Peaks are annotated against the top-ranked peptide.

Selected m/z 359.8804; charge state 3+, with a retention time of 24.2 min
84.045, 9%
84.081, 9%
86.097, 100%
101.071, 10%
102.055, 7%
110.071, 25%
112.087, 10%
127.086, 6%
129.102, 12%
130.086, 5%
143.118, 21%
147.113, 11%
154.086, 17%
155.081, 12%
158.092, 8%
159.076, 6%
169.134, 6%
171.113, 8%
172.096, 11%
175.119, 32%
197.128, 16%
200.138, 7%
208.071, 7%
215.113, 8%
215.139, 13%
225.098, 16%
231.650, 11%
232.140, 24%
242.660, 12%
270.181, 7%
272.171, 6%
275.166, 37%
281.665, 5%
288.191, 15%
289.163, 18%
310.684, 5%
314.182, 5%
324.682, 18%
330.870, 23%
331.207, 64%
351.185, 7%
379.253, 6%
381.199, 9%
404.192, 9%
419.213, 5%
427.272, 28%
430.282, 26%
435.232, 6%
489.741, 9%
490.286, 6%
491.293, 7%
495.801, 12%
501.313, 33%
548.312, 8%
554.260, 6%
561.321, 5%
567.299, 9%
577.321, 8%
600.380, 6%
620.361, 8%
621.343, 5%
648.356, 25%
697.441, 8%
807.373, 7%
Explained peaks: y1 = 175.119; y2 = 232.140; y3 = 331.207; y4 = 430.282; y5 = 501.313; y6 = 600.380; y7 = 697.441; y8^2 = 427.272; y9^2 = 495.801; y9^3 = 330.870; b2 = 225.098; b3 = 381.199; b5 = 577.321; b5^2 = 289.163; b6 = 648.356; b6^2 = 324.682; y1-17 = 158.092; y2-17 = 215.113; y3-17 = 314.182; a6 = 620.361; internal VA-28 = 143.118; internal PV-28 = 169.134; internal VA = 171.113; internal PV = 197.128; internal VAV = 270.181; internal HRPV = 490.286; imm(H) = 110.071; imm(R-17) = 112.087
Matches:
- SHRPVAVVGR - confident, 99%
Modified residues: none | Molecular formula: C46H80N18O12 | Share of listed intensity explained: 53% | Cleavages seen: 9 of 9 | Protein's organism: Amycolatopsis mediterranei | Observed mass: 1076.619 Da

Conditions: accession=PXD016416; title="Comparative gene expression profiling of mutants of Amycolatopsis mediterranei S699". The sample comes from Amycolatopsis mediterranei S699. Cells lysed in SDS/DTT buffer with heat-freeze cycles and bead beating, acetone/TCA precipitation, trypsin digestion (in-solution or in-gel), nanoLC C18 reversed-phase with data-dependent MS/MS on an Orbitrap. Sample details: material: cells. The peptides result from digestion with trypsin. The peptides were measured on Q Exactive.